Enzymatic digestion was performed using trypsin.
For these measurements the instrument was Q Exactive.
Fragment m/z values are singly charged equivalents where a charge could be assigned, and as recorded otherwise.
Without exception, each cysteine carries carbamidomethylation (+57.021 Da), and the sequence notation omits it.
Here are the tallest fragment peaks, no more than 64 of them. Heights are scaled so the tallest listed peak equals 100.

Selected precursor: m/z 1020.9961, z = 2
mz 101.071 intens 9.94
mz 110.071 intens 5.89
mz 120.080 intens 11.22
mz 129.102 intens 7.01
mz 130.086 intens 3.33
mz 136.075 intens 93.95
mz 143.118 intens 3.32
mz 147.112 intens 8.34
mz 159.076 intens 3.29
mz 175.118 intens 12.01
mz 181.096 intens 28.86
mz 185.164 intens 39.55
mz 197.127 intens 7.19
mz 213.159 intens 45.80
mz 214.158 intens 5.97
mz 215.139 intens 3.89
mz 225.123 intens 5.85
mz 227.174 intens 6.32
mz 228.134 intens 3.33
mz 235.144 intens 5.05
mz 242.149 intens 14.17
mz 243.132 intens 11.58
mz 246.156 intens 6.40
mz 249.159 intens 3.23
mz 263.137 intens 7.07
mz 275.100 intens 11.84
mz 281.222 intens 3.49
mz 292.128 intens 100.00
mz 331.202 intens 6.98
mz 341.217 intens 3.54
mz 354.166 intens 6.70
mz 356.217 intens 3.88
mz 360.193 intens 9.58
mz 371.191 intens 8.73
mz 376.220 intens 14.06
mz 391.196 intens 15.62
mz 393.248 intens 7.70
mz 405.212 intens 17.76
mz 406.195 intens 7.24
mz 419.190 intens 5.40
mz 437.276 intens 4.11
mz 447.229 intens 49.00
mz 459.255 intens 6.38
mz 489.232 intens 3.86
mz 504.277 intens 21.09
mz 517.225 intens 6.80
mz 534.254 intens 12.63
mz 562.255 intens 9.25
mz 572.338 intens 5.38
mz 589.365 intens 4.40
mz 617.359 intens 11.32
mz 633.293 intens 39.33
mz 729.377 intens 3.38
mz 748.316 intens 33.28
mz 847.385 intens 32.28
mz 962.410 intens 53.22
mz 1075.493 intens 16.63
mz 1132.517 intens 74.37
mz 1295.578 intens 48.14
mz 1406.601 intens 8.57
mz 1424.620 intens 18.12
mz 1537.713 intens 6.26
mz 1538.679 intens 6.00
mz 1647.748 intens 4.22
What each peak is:
- 101.071: Imm-Q
- 136.075: Imm-Y
- 175.118: y1
- 185.164: a2
- 213.159: b2
- 215.139: internal LE-CO
- 225.123: internal LE-H2O
- 235.144: internal VY-CO
- 242.149: internal QL
- 243.132: internal LE
- 246.156: y2
- 263.137: internal VY
- 292.128: internal YQ
- 360.193: y3
- 371.191: internal QLE
- 376.220: b3
- 391.196: internal VYQ
- 405.212: internal YQL
- 406.195: internal LEY
- 447.229: y4
- 504.277: b4
- 534.254: internal YQLE
- 562.255: y5
- 589.365: a5
- 617.359: b5
- 633.293: y6
- 729.377: b6-NH3
- 748.316: y7
- 847.385: y8
- 962.410: y9
- 1075.493: y10
- 1132.517: y11
- 1295.578: y12
- 1406.601: y13-H2O
- 1424.620: y13
- 1537.713: y14
- 1647.748: y15-H2O
Call: LVYQLEYGIDVDADSNAR - near certain
Theoretical neutral mass: 2039.9800 Da
Mass error: -1.2 ppm
Matched intensity: 83%
Bonds covered: 16 of 17
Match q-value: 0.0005
Order not fixed by the main ion series: L1-V2